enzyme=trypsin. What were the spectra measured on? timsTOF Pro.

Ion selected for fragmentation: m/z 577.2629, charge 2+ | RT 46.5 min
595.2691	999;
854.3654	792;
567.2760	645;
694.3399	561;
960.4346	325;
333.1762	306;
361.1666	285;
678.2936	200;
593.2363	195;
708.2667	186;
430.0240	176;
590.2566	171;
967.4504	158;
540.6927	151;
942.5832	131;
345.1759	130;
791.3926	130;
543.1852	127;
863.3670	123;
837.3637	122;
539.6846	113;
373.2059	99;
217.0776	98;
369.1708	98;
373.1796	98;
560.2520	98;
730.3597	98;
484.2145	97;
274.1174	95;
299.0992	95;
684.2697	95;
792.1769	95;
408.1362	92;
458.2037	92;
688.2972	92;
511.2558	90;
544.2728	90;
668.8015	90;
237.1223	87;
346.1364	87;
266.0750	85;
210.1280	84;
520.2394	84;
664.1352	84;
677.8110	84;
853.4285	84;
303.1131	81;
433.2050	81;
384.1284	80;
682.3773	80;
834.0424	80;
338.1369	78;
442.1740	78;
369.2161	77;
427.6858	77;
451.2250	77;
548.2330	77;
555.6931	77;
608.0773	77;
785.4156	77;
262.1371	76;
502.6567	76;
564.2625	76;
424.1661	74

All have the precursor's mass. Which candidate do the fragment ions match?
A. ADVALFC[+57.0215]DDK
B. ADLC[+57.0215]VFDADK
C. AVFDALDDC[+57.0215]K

Option B. Matches (b and y ions) = 3 for A, 7 for B and 2 for C.

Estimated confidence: 99%
Peak labels: 262.1371 (y2), 333.1762 (y3), 427.6858 (y7++), 433.2050 (VFDA internal), 442.1740 (b4-H2O), 595.2691 (y5), 688.2972 (b6-H2O), 694.3399 (y6), 854.3654 (y7), 967.4504 (y8)